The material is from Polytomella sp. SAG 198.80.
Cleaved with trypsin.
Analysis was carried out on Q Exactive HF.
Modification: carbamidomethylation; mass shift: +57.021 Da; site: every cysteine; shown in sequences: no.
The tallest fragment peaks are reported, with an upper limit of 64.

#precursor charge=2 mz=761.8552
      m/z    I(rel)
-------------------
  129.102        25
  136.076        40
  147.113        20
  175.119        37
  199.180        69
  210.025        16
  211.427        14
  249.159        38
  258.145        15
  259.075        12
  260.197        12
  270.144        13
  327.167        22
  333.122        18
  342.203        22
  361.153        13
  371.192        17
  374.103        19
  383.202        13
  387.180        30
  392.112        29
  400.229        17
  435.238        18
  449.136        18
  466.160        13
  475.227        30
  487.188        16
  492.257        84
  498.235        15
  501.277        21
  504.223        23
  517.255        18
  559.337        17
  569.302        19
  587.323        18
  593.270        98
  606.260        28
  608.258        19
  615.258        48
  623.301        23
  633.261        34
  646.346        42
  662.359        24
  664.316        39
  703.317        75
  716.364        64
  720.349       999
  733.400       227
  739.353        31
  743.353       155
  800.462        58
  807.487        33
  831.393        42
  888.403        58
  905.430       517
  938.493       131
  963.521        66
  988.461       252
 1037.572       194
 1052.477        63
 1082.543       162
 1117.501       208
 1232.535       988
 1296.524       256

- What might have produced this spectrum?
  LIDEM(+15.99)GQPMGPYR [0.99]

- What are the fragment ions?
  136.076 immonium Y | 175.119 y1 | 199.180 a2 | 333.122 internal M(+15.99)GQ | 342.203 b3 | 374.103 internal DEM(+15.99)-18 | 392.112 internal DEM(+15.99) | 435.238 y3 | 449.136 internal DEM(+15.99)G | 475.227 y4-17 | 492.257 y4 | 623.301 y5 | 703.317 y6-17 | 720.349 y6 | 888.403 y8-17 | 905.430 y8 | 988.461 y9-64 | 1052.477 y9 | 1232.535 y11-64 | 1296.524 y11

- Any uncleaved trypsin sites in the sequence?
  None were missed.

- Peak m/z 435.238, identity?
  m/z 435.238 corresponds to y3, i.e. the last 3 residues (PYR), charge 1+.

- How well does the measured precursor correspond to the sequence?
  Theoretical m/z 761.8551; mass error +0.2 ppm.

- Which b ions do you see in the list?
  b3.